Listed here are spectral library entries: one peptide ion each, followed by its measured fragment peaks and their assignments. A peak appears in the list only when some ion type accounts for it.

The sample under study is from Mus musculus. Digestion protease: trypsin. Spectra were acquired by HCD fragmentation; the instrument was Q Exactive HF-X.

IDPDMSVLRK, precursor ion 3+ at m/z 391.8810
[84.081,23%] "imm K-NH3"
[86.097,100%] "imm L/I"
[88.040,2%] "imm D"
[129.102,33%] "y1-H2O"
[201.123,27%] "a2"
[229.117,16%] "b2"
[328.112,8%] "int DPD"
[416.297,7%] "y3"
[473.262,17%] "y8++"
[515.366,6%] "y4"
[602.397,14%] "y5"
[733.437,13%] "y6"
[848.462,16%] "y7"
Certainty: very strong, 99%